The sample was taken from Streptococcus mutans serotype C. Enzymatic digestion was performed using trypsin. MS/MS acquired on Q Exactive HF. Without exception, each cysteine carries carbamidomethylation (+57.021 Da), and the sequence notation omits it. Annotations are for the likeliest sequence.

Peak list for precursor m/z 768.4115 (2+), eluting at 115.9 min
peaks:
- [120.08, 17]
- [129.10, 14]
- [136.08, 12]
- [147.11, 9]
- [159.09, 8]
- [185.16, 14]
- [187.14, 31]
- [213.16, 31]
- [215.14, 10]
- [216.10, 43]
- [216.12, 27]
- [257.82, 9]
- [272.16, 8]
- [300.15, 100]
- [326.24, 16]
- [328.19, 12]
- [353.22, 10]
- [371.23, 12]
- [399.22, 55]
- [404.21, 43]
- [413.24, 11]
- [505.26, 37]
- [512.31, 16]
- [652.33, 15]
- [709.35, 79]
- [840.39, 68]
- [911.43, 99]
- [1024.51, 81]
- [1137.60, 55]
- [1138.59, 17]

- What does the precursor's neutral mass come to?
  Take the m/z, subtract 1.00728, multiply what remains by 2, and you get 1534.808 Da.

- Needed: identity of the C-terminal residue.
  Lysine (K).

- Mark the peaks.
  147.11 y1 +K, 404.21 y4 +GAE, 505.26 y5 +T, 652.33 y6 +F, 709.35 y7 +G, 840.39 y8 +M, 911.43 y9 +A, 1024.51 y10 +L, 1137.60 y11 +L, 300.15 b3 +ADL, 399.22 b4 +V, 512.31 b5 +L, 129.10 y1-H2O, 272.16 a3, 371.23 a4, 185.16 internal-LV-CO, 213.16 internal-LV, 326.24 internal-LVL, 328.19 internal-DLV, 120.08 Imm-F

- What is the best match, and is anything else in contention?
  ADLVLLAMGFTGAEK
ID confidence: near certain
Close rivals: none

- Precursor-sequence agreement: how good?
  Computed m/z 768.4105, giving +1.3 ppm error.

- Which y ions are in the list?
  y1, y4, y5, y6, y7, y8, y9, y10 and y11.